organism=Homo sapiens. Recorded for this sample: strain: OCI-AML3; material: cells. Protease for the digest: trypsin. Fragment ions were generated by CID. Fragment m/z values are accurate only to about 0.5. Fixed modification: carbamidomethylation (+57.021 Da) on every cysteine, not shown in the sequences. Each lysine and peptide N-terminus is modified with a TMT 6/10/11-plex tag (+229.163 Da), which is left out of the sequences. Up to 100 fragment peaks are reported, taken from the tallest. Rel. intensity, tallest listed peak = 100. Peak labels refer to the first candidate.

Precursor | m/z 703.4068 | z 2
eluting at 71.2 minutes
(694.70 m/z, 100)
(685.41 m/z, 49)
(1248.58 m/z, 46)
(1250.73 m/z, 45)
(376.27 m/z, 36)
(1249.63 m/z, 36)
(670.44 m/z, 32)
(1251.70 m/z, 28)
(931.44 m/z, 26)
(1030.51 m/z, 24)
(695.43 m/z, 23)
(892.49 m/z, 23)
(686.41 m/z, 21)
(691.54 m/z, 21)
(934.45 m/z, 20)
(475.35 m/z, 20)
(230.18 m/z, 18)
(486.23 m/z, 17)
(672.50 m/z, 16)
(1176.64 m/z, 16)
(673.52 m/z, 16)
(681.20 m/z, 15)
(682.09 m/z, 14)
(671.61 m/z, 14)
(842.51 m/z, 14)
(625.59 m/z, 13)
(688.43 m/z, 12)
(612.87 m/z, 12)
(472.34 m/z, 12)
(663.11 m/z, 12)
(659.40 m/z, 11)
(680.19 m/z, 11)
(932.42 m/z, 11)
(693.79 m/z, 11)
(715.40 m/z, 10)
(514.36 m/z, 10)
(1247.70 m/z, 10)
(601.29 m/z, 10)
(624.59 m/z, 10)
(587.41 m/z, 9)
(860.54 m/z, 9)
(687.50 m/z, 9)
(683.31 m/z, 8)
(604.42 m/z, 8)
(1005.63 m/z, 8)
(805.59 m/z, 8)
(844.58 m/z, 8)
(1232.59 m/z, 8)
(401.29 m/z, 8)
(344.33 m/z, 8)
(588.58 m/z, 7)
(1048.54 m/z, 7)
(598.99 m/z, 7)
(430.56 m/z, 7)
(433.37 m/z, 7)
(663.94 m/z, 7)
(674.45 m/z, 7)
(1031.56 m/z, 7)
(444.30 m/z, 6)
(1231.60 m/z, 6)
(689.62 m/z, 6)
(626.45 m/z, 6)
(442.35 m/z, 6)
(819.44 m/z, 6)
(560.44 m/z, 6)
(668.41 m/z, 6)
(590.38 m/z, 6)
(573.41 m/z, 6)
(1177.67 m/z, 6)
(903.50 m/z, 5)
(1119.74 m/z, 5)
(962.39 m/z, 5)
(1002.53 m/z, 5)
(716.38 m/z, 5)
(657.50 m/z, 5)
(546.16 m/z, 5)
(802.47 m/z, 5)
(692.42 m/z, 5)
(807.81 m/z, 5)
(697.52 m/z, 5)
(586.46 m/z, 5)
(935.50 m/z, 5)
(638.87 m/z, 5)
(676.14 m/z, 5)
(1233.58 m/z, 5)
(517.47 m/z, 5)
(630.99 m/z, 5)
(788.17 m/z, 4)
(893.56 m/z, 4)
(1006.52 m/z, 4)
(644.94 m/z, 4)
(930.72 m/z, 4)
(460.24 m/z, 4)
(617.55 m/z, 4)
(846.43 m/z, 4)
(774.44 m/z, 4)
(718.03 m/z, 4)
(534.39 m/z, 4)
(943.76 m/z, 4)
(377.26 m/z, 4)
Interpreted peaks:
376.27 y1
377.26 y1+i
401.29 b2
475.35 y2
486.23 a3
514.36 b3
586.46 y3-H2O
587.41 y3-NH3
601.29 b4
604.42 y3
691.54 y4
692.42 y4+i
694.70 prec-H2O²⁺
715.40 b5
716.38 b5+i
774.44 a6
802.47 b6
805.59 y5
892.49 y6
893.56 y6+i
903.50 a7
931.44 b7
932.42 b7+i
1002.53 a8
1005.63 y7
1006.52 y7+i
1030.51 b8
1031.56 b8+i
1119.74 y8
Matches:
1) GNLSNSEVK 0.99
Chemical formula: C54[13C]8H106N14[15N]2O20
Monoisotopic mass: 1404.7978 Da
Precursor mass error: +0.9 ppm
Intensity explained: 34%
Bond coverage: 8 of 8
Protein's organism: Homo sapiens
Residues the ladder does not order: none